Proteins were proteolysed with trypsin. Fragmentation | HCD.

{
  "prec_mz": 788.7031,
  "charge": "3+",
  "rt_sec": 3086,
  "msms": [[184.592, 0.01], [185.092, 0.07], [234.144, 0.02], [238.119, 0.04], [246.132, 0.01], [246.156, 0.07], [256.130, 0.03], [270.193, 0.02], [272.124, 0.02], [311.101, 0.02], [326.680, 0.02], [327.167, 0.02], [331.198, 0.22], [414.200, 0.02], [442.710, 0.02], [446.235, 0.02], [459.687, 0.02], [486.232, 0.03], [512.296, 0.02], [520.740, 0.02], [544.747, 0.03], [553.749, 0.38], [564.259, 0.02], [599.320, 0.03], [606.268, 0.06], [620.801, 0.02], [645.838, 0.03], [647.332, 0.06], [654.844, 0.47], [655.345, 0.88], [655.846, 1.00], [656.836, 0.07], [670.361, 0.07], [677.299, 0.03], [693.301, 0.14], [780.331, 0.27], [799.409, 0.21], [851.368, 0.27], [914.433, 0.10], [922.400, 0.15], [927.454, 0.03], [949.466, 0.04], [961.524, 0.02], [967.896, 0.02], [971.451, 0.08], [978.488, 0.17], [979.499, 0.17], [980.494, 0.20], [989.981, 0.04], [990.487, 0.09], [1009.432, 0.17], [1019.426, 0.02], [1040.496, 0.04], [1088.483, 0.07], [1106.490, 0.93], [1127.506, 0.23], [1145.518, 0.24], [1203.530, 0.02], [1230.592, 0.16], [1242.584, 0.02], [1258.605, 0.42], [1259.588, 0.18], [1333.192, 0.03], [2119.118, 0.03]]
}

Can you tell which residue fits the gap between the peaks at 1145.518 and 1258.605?
Observed 113.087, residue mass 113.084, matched to leucine or isoleucine (L/I).

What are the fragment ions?
* 246.156 = y2
* 446.235 = y4
* 606.268 = y5
* 693.301 = y6
* 780.331 = y7
* 851.368 = y8
* 922.400 = y9
* 1009.432 = y10
* 1106.490 = y11
* 553.749 = y11++
* 270.193 = b2
* 512.296 = b4
* 599.320 = b5
* 670.361 = b6
* 799.409 = b7
* 914.433 = b8
* 971.451 = b9
* 486.232 = b9++
* 1145.518 = b11
* 1258.605 = b12
* 1088.483 = y11-H2O
* 544.747 = y11-H2O++
* 326.680 = b6-H2O++
* 327.167 = b6-NH3++
* 520.740 = b10-H2O++
* 1127.506 = b11-H2O
* 564.259 = b11-H2O++
* 620.801 = b12-H2O++
* 185.092 = internal PS
* 238.119 = internal PSA-H2O
* 256.130 = internal PSA
* 272.124 = internal AEA
* 414.200 = internal PSAAS

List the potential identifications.
RLNQSAEN[Deamidated]GSSLPSAASSC[Carbamidomethyl]AEAR
Match probability: 0.99

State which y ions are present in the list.
y2, y4, y5, y6, y7, y8, y9, y10 and y11.

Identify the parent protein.
ATPase family gene 2 protein homolog A (AFG2A, Q8NB90), residues 9 to 31.

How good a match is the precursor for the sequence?
m/z (calc) = 788.6997; error = +4.4 ppm.